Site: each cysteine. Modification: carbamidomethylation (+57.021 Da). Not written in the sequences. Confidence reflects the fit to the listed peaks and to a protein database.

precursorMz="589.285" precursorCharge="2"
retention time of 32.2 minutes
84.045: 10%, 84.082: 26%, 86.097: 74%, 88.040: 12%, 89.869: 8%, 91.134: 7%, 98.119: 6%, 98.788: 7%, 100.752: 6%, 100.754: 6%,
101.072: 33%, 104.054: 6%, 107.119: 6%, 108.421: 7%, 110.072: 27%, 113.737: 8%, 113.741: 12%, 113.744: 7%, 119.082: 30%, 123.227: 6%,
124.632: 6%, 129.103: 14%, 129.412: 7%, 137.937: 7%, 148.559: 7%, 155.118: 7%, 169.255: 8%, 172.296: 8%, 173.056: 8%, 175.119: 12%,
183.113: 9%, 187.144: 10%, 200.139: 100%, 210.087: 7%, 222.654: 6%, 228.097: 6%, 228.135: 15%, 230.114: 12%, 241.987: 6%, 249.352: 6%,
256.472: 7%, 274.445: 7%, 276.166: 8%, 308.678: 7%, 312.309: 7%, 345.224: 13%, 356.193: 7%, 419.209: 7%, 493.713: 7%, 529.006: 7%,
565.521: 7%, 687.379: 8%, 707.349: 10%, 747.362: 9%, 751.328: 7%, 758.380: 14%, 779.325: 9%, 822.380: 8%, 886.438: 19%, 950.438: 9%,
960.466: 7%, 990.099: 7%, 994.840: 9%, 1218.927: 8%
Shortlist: {"NLQDAM[+15.9949]NVTR": "98%"}
PTMs: oxidation on M6; Formula: C46H80N16O18S; Calculated mass: 1176.5557 Da; Matched intensity: 44%; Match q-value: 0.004; Observed mass: 1176.555 Da
Peaks accounted for: a2 = 200.139 | immonium L/I = 86.097 | immonium Q = 101.072 | y8-CH4SO = 886.438 | b2 = 228.135 | y7-CH4SO = 758.380 | y1 = 175.119 | immonium D = 88.040 | y6 = 707.349 | immonium Q-NH3 = 84.045 | y8 = 950.438 | y7 = 822.380 | y2 = 276.166 | b3 = 356.193 | immonium M = 104.054

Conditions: Protein cleavage by trypsin. Run on Q Exactive.